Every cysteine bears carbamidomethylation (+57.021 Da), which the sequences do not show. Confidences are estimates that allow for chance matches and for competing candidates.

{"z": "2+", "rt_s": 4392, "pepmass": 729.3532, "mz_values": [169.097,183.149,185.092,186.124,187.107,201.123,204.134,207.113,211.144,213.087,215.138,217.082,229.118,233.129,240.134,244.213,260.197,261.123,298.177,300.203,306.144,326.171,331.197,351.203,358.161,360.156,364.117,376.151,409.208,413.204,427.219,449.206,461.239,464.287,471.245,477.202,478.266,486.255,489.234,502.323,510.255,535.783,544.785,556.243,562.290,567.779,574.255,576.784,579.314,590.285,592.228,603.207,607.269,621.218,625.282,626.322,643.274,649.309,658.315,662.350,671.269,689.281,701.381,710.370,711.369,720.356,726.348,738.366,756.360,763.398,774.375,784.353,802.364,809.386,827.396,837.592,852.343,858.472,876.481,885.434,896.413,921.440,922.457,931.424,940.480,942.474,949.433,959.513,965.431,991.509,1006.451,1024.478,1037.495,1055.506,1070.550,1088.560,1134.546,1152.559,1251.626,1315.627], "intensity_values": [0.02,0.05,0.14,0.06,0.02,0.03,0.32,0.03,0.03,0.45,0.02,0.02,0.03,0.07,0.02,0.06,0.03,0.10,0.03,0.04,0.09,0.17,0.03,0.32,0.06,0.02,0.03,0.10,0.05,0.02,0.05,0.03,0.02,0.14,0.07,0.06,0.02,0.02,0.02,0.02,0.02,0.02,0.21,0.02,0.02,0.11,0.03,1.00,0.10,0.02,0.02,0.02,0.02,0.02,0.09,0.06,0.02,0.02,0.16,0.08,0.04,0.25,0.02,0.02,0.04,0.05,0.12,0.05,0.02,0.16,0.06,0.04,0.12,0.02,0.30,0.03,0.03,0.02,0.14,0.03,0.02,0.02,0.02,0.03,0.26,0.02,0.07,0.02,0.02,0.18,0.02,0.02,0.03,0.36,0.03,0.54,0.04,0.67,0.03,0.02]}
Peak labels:
  204.134 y2
  351.203 y3
  464.287 y4
  579.314 y5
  726.348 y6
  827.396 y7
  940.480 y8
  1055.506 y9
  1152.559 y10
  576.784 y10²⁺
  1315.627 y11
  658.315 y11²⁺
  306.144 b3
  186.124 y2-H2O
  187.107 y2-NH3
  562.290 y5-NH3
  662.350 y6-CH4SO
  763.398 y7-CH4SO
  809.386 y7-H2O
  876.481 y8-CH4SO
  991.509 y9-CH4SO
  1037.495 y9-H2O
  1088.560 y10-CH4SO
  1134.546 y10-H2O
  544.785 y10-CH4SO²⁺
  567.779 y10-H2O²⁺
  1251.626 y11-CH4SO
  649.309 y11-H2O²⁺
  185.092 int PD-CO
  201.123 int DL-CO
  213.087 int PD
  215.138 int LT
  229.118 int DL
  233.129 int YP-CO
  261.123 int YP
  326.171 int PDL
  364.117 int TM[+15.9949]D
  376.151 int YPD
  427.219 int PDLT
  477.202 int DLTM[+15.9949]
  489.234 int YPDL
  574.255 int PDLTM[+15.9949]
  689.281 int PDLTM[+15.9949]D
Sequences that fit:
  AAYPDLTM[+15.9949]DIFGK: 0.99
Molecular formula: C66H100N14O21S
Share of listed intensity explained: 79%
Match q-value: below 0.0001
Protein match: 60S ribosomal protein L26, putative (EHI_111570, C4M569)
Measured neutral mass: 1456.692 Da
Stretches of unproven order: G12-K13

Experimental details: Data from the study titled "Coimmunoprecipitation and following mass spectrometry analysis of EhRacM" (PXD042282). The analysed material came from Entamoeba histolytica HM-1:IMSS. The digestion used trypsin. Mass spectrometer used: Orbitrap Fusion Lumos.